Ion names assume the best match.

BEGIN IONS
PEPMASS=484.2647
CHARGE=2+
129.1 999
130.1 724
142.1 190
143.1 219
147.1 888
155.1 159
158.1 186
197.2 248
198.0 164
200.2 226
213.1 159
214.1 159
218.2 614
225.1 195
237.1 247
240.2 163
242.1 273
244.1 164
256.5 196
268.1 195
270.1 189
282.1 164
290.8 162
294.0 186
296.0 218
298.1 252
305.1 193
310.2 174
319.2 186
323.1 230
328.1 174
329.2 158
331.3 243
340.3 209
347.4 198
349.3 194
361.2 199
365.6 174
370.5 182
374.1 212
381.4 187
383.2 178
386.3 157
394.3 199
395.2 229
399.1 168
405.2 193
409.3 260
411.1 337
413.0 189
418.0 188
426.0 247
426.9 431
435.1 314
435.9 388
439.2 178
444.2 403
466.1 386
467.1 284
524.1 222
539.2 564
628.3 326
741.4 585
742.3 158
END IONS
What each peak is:
147.1 y1 +K
218.2 y2 +A
331.3 y3 +L
444.2 y4 +I
242.1 b2 +KI
409.3 b3 +S(+79.97)
524.1 b4 +D
129.1 y1-H2O
200.2 y2-H2O
628.3 y6-H3PO4
741.4 y7-H3PO4
225.1 b2-NH3
539.2 b5-H3PO4
435.1 prec-H3PO4++
742.3 y7-H3PO4 iso1
Possible peptides:
#1 KIS(+79.97)DILAK, near certain, 99%
Monoisotopic mass: 966.5151 Da | Precursor mass error: -0.3 ppm | Explained intensity: 37% | Cleavages seen: 6 of 7 | Residues whose order the peaks leave open: K1-I2

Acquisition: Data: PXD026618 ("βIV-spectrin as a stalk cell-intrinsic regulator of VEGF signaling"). Source species: Mus musculus. Sample conditions: material: endothelial cells; extract: phosphopeptide enrichment, Fe-NTA. The mass spectrometer was Orbitrap Fusion Lumos. Fragment m/z values are accurate only to about 0.5.